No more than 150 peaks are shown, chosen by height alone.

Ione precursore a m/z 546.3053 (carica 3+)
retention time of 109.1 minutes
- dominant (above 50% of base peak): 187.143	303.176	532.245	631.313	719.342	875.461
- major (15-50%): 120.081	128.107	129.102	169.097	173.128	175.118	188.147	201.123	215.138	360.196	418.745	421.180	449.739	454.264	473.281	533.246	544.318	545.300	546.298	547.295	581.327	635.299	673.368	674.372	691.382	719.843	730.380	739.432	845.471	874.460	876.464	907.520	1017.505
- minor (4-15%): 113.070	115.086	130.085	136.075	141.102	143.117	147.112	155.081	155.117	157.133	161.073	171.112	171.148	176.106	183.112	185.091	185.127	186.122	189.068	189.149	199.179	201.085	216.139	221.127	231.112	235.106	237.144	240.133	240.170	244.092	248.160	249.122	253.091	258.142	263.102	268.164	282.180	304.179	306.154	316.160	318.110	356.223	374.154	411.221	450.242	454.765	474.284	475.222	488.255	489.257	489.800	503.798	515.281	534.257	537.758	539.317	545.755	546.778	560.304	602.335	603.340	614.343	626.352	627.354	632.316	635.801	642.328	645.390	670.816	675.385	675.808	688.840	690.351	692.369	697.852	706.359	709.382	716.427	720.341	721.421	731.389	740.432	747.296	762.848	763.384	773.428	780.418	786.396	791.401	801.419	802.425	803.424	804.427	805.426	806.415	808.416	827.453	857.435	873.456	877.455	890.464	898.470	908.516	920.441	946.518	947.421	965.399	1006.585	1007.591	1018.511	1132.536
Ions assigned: 173.128: a2, 175.118: y1, 183.112: b2-H2O, 201.123: b2, 240.133: APA internal, 268.164: PAV internal, 282.180: PLA internal, 303.176: y2, 304.179: y2 iso1, 316.160: y6²⁺, 411.221: EPLA internal, 418.745: b8²⁺, 449.739: y9²⁺, 450.242: y9²⁺ iso1, 454.264: b9²⁺, 454.765: b9²⁺ iso1, 475.222: y4, 503.798: b10²⁺, 532.245: y5, 533.246: y5 iso1, 631.313: y6, 632.316: y6 iso1, 721.421: b7-H2O, 730.380: y7, 731.389: y7 iso1, 739.432: b7, 740.432: b7 iso1, 801.419: y8, 802.425: y8 iso1, 803.424: y8 iso2, 804.427: y8 iso3, 898.470: y9, 907.520: b9, 908.516: b9 iso1, 1006.585: b10, 1007.591: b10 iso1
Top hit: LSKEPLAPAVVGGDQR
P(correct): 99%
Modifications: none
Formula: C71H121N21O23
Cleavages seen: 9 of 15
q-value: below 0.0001
Observed mass: 1635.894 Da
Residues the ladder does not order: L1-S2, K3-A7, G13-D14
Another precursor seems to contribute: FTEATGIQVK (2+), giving 147.112: y1, 249.122: b2, 645.390: y6, 716.427: y7, 845.471: y8, 946.518: y9

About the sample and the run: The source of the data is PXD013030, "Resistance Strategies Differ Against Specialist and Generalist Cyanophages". The sample: organism: Synechococcus; treatment: cyanophage infection. Protein digestion was performed with trypsin. Note that the data were acquired on Q Exactive with HCD fragmentation.